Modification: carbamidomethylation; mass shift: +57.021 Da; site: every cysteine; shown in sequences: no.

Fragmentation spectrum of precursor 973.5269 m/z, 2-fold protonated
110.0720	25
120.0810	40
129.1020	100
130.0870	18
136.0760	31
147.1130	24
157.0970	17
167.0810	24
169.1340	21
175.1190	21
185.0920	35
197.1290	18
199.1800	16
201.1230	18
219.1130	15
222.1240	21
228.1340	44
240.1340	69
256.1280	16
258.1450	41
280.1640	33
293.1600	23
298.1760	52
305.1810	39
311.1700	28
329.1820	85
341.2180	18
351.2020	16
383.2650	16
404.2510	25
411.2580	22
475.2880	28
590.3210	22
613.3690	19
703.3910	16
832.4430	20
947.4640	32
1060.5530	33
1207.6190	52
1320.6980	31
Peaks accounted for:
147.1130,y1 +K
305.1810,y3 +GT
404.2510,y4 +V
475.2880,y5 +A
590.3210,y6 +D
703.3910,y7 +L
832.4430,y8 +E
947.4640,y9 +D
1060.5530,y10 +I
1207.6190,y11 +F
1320.6980,y12 +I
258.1450,b2 +EK
329.1820,b3 +A
129.1020,y1-H2O
130.0870,y1-NH3
240.1340,b2-H2O
311.1700,b3-H2O
157.0970,internal VG
167.0810,internal PS-H2O
185.0920,internal PS
201.1230,internal SI
228.1340,internal AVG
256.1280,internal APS
280.1640,internal PSI-H2O
298.1760,internal PSI
411.2580,internal PSII
120.0810,F immonium
Peptide call: EKAPSIIFIDELDAVGTK
How sure: 99%
Molecular formula: C88H144N20O29
Theoretical neutral mass: 1945.0408 Da
Taxon: Neurospora crassa
Measured neutral mass: 1945.039 Da
Residues the ladder does not order: E1-K2, P4-I6, G16-T17

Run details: Origin (species): Neurospora crassa. Enzymatic digestion was performed using trypsin. Acquired on Q Exactive.